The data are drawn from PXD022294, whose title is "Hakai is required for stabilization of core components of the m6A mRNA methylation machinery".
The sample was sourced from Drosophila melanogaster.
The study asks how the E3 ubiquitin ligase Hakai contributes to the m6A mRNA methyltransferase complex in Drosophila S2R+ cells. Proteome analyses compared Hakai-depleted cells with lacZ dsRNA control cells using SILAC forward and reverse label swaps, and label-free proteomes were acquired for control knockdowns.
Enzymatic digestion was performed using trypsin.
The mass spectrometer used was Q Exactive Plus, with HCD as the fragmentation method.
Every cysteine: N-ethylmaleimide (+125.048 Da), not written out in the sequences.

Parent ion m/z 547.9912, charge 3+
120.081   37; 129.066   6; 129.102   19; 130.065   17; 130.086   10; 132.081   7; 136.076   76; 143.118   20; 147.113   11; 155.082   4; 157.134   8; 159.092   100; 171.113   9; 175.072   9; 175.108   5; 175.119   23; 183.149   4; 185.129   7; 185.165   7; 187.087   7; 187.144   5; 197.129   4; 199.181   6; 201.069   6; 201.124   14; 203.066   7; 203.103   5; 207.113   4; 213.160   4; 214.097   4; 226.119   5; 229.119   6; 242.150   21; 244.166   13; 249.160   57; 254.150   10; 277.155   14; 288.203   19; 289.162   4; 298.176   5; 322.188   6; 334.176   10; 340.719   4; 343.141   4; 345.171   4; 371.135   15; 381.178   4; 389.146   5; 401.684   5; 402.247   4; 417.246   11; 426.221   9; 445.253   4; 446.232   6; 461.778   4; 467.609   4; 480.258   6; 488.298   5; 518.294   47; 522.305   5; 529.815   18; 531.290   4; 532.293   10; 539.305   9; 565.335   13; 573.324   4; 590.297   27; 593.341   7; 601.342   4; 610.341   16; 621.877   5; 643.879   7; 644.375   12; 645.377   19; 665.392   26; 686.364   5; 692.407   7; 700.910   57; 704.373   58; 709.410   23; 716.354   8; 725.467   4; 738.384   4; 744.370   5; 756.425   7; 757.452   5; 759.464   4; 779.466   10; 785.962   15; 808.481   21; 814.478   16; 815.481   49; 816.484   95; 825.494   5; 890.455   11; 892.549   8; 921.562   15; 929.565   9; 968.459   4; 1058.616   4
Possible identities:
#1 AGIASLAHLVVAIHNR 0.99
Molecular formula: C73H124N24O19
Calculated mass: 1640.9475 Da
Precursor mass error: +2.6 ppm
Share of listed intensity explained: 21%
Bonds covered: 15 of 15
Neutral mass: 1640.952 Da
Explained peaks: y13++ 700.910; y12++ 665.392; y1+ 175.119; y6+ 709.410; b3+ 242.150; y7+ 808.481; y9++ 529.815; y5+ 610.341; y15++ 785.962; y8+ 921.562; y10++ 565.335; y3+ 426.221; y4+ 539.305; b2+ 129.066; int(LAH) 322.188; y14++ 757.452; y11++ 621.877; y2+ 289.162; y13+++ 467.609; y9+ 1058.616